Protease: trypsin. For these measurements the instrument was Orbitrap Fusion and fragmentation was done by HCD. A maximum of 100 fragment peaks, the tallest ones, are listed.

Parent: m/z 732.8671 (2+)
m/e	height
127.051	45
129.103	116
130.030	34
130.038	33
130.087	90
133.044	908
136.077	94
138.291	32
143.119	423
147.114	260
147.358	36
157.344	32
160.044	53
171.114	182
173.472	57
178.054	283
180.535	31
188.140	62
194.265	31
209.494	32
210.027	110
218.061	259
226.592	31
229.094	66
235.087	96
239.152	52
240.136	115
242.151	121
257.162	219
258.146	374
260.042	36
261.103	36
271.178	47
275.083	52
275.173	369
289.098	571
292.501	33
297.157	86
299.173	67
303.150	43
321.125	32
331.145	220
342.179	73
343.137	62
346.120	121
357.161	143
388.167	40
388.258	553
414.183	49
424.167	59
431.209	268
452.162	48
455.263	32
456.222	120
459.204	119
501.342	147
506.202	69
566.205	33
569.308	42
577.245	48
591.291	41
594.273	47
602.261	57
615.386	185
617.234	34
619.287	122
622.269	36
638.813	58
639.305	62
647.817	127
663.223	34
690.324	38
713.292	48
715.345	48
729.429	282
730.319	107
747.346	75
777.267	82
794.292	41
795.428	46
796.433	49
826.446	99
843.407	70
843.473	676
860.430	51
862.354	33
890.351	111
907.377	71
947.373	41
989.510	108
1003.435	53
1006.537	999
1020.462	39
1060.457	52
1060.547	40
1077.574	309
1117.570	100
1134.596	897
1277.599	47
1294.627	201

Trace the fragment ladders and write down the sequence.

The precursor m/z of 732.8671 at charge 2+ translates to a neutral mass of 1463.720 Da.

y series, C-terminal residue first, counted from water plus a proton (19.018):
y1 147.114: +128.096 = K
y2 275.173: +128.059 = Q
y3 388.258: +113.085 = L/I
y4 501.342: +113.084 = L/I
y5 615.386: +114.044 = N
y6 729.429: +114.043 = N
y7 843.473: +114.044 = N
y8 1006.537: +163.064 = Y
y9 1077.574: +71.037 = A
y10 1134.596: +57.022 = G
y11 1294.627: +160.031 = C(+57.02)
Step from the last y ion to MH+: 170.10 = a gap that fits A + V, or G + L/I (order open)

b ions: N-terminus first, starting mass one proton (1.007):
b2 171.114: +170.107 = a gap that fits A + V, or G + L/I (order open)
b3 331.145: +160.031 = C(+57.02)
b4 388.167: +57.022 = G
b5 459.204: +71.037 = A
b6 622.269: +163.065 = Y

The steps fix <170.107>C(cam)GAYNNNLLQK, where a mass stands for residues that they leave open. Any L could be I.

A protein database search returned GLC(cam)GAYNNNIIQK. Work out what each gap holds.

GL accounts for the 170.107 gap (calc. 170.106).
Peptide mass: 1463.719 Da (calculated).

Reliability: firm
Identified fragments:
| m/z | ion |
|---|---|
| 147.114 | y1+ |
| 275.173 | y2+ |
| 388.258 | y3+ |
| 501.342 | y4+ |
| 615.386 | y5+ |
| 729.429 | y6+ |
| 843.473 | y7+ |
| 1006.537 | y8+ |
| 1077.574 | y9+ |
| 1134.596 | y10+ |
| 1294.627 | y11+ |
| 647.817 | y11++ |
| 171.114 | b2+ |
| 331.145 | b3+ |
| 388.167 | b4+ |
| 459.204 | b5+ |
| 622.269 | b6+ |
| 129.103 | y1-H2O+ |
| 130.087 | y1-NH3+ |
| 257.162 | y2-H2O+ |
| 258.146 | y2-NH3+ |
| 826.446 | y7-NH3+ |
| 989.510 | y8-NH3+ |
| 1060.547 | y9-NH3+ |
| 1117.570 | y10-NH3+ |
| 1277.599 | y11-NH3+ |
| 639.305 | y11-NH3++ |
| 947.373 | b9-NH3+ |
| 1060.457 | b10-NH3+ |
| 143.119 | a2+ |
| 303.150 | a3+ |
| 431.209 | a5+ |
| 594.273 | a6+ |
| 218.061 | internal-C(cam)G |
| 229.094 | internal-NN |
| 242.151 | internal-IQ |
| 289.098 | internal-C(cam)GA |
| 342.179 | internal-NNI |
| 343.137 | internal-NNN |
| 452.162 | internal-C(cam)GAY |
| 455.263 | internal-NNII |
| 456.222 | internal-NNNI |
| 506.202 | internal-YNNN |
| 133.044 | imm C(cam) |
| 136.077 | imm Y |